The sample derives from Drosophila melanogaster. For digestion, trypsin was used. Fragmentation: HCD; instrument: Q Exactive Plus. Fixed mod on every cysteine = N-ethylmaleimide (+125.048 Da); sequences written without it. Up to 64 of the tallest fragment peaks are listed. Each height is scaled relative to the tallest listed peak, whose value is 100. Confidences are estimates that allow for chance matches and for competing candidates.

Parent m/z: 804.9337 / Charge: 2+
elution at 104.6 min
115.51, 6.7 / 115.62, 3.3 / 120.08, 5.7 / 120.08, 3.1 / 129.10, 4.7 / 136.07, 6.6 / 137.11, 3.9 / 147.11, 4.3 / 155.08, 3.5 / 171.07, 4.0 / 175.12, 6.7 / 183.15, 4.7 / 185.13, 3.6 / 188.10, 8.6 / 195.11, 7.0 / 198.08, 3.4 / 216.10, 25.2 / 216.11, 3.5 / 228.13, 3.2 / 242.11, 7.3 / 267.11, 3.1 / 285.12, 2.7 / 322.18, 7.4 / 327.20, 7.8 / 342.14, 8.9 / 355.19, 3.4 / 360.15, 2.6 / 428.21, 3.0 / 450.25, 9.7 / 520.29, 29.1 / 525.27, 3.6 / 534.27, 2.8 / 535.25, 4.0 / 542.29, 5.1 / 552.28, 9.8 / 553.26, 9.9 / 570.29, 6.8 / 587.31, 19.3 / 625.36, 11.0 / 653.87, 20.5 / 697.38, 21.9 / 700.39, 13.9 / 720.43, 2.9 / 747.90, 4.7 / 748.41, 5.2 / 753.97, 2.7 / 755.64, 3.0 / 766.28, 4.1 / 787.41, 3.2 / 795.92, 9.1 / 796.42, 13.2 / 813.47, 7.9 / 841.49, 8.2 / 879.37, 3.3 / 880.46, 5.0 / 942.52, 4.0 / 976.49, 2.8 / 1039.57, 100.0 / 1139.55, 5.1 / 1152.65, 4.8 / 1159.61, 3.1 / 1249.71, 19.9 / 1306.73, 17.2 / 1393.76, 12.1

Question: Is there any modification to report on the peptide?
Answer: None.

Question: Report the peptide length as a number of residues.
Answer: The peptide is 14 residues long.

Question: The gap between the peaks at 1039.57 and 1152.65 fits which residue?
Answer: For a gap of 113.08, the match is leucine or isoleucine (L/I), with residue mass 113.08.

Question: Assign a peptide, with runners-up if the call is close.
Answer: NTSGPLPEIIHQFR - high, 99%

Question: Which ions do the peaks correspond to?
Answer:
immonium F	120.08
y1	175.12
a2	188.10
b2-H2O	198.08
b2	216.10
b3-H2O	285.12
y2	322.18
b4-H2O	342.14
b4	360.15
y3	450.25
y8++	520.29
a6	542.29
b6-H2O	552.28
b6-NH3	553.26
b6	570.29
y4	587.31
y10++	625.36
y11++	653.87
y12++	697.38
y5	700.39
y13++	747.90
y13++ isotope	748.41
prec-H2O++	795.92
prec-NH3++	796.42
y6	813.47
y7	942.52
y8	1039.57
y9	1152.65
b11	1159.61
y10	1249.71
y11	1306.73
y12	1393.76